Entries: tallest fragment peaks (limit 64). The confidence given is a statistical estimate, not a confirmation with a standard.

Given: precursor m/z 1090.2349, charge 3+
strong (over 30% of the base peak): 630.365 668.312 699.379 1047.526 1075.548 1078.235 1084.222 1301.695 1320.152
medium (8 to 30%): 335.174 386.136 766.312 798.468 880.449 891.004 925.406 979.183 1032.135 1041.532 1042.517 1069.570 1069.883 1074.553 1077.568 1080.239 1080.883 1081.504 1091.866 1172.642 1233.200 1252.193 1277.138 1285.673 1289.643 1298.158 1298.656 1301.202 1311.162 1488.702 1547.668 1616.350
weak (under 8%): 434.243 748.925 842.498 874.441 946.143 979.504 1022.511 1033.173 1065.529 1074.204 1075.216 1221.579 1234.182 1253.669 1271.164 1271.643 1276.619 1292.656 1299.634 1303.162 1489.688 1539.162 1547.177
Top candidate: INRVTDRNITLSLVANPSHLEAADPVVMGK, carrying a potassium ion in place of a proton (+37.956 Da) at an undetermined site (possible)
Fragment matches: y6 (630.365), p-H2O^3 (1084.222), b24^2 (1320.152), b6 (699.379), y24^2 (1285.673), b16^2 (891.004), y7-NH3 (766.312), b21^2 (1172.642), y9 (925.406), b24-H2O^2 (1311.162), y3 (335.174), y14 (1488.702), b14^2 (798.468), y24-NH3^2 (1277.138), y4 (434.243), b13^2 (748.925)

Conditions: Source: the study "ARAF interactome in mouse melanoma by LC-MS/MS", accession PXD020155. This one is from Mus musculus. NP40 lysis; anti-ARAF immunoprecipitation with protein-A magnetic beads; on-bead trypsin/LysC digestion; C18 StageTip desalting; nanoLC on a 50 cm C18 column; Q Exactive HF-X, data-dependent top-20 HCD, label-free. The sample: strain: NRAS-mutated mouse melanoma cells; material: cultured melanoma cells; medium: HAM F-12 with 10% fetal bovine serum; extract: anti-ARAF immunoprecipitation, on-bead tryptic digest. Proteins were cut into peptides with trypsin. Mass spectrometer: Q Exactive HF-X. Fragmentation method: HCD.